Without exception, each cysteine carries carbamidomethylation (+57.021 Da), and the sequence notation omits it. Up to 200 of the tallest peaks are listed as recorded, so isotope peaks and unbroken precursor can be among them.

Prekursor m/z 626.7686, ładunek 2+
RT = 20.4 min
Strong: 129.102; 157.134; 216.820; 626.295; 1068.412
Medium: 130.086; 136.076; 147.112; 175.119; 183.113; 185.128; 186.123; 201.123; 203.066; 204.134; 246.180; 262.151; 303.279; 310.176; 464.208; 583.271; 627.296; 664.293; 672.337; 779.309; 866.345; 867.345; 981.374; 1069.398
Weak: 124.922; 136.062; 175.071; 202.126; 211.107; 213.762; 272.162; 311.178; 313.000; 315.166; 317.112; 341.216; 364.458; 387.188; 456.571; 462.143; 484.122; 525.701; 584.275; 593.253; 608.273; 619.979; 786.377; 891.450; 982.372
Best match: LASDSDAESDSR
Confidence: 0.99
Modified residues: none
Elemental formula: C47H77N15O25
Mass error: +0.9 ppm
Matched intensity: 32%
Backbone bonds with an ion: 9 of 11
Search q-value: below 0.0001
Source protein: MAP kinase-activating death domain protein (MADD, Q8WXG6)
Protein positions: 816-827
Precursor neutral mass: 1251.523 Da
Order not shown by the fragments: L1-A2, S9-D10
Ion assignments: y1 = 175.119 | y2 = 262.151 | y4 = 464.208 | y5 = 593.253 | y6 = 664.293 | y7 = 779.309 | y8 = 866.345 | y9 = 981.374 | y10 = 1068.412 | b2 = 185.128 | b3 = 272.162 | b4 = 387.188 | y10-H2O++ = 525.701 | a2 = 157.134 | y8 M+1 = 867.345 | y9 M+1 = 982.372

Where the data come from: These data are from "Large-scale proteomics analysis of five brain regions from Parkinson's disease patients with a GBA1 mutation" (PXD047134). The origin of the sample is Homo sapiens. Conditions of this sample: material: brain tissue; clinical group: control. The sample was digested using trypsin. Tandem mass spectra were obtained on Q Exactive HF by means of HCD fragmentation.